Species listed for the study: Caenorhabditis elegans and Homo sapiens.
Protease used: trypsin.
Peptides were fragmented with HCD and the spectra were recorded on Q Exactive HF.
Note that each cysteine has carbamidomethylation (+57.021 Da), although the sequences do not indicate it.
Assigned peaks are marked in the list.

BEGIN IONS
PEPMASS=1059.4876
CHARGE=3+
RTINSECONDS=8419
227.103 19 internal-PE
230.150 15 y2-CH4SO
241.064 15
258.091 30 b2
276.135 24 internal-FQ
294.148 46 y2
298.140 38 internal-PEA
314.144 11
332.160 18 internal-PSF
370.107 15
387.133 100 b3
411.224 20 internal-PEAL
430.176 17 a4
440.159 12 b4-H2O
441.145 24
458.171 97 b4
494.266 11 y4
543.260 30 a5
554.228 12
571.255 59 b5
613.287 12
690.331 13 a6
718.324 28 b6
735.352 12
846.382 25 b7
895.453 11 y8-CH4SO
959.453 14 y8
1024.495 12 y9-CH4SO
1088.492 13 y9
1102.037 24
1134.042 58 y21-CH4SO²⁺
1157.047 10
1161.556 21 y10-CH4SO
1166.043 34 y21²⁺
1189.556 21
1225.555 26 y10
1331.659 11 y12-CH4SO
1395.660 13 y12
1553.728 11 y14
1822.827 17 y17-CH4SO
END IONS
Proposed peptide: CPEALFQPSFLGM[Oxidation]ESAGIHETSYNSIM[Oxidation]K
Match confidence: 90%
Molecular formula: C138H210N34O46S3
Mass error: +3.4 ppm
Share of listed intensity explained: 84%
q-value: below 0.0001
Residues the ladder does not order: C1-P2, P8-E14, S15-A16, G17-I18, T21-N24, S25-I26, M27-K28